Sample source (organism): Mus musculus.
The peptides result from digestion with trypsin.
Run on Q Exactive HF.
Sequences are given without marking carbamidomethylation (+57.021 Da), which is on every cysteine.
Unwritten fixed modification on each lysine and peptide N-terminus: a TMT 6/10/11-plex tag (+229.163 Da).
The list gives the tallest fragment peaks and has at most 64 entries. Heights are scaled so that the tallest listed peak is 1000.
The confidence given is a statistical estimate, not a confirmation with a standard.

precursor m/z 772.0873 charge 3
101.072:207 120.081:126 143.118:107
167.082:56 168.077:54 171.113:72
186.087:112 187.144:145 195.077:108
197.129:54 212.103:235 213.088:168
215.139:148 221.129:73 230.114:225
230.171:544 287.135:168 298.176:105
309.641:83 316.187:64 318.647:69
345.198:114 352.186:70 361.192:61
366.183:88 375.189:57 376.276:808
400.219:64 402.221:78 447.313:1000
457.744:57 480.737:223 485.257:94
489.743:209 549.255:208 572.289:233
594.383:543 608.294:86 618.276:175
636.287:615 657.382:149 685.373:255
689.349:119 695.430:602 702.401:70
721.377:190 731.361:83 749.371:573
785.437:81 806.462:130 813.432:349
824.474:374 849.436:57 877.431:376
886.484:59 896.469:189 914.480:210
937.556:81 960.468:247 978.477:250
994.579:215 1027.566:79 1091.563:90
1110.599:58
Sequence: DGM(ox)SLQTLTQGLETFAK - 0.99
Mods: oxidation on M3
Formula: C95[13C]8H170N22[15N]2O33S
Monoisotopic mass: 2313.2292 Da
Share of listed intensity explained: 83%
Backbone bonds with an ion: 15 of 16
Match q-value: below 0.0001
Taxon: Mus musculus
Neutral mass: 2313.240 Da
What each peak is: 101.072: Q immonium; 120.081: F immonium; 143.118: internal-GL-CO; 171.113: internal-GL; 186.087: internal-QG; 187.144: internal-TL-CO; 197.129: internal-TL-H2O; 212.103: internal-QT-H2O; 215.139: internal-TL; 230.114: internal-QT; 230.171: whole tag; 287.135: internal-TQG; 298.176: internal-TLT-H2O; 316.187: internal-TLT; 345.198: b1; 376.276: y1; 400.219: internal-LTQG; 402.221: b2; 447.313: y2; 485.257: b3-CH4SO; 549.255: b3; 572.289: b4-CH4SO; 594.383: y3; 608.294: a4; 618.276: b4-H2O; 636.287: b4; 685.373: b5-CH4SO; 695.430: y4; 721.377: a5; 731.361: b5-H2O; 749.371: b5; 806.462: y5-H2O; 813.432: b6-CH4SO; 824.474: y5; 849.436: a6; 877.431: b6; 914.480: b7-CH4SO; 937.556: y6; 960.468: b7-H2O; 978.477: b7; 994.579: y7; 1027.566: b8-CH4SO; 1091.563: b8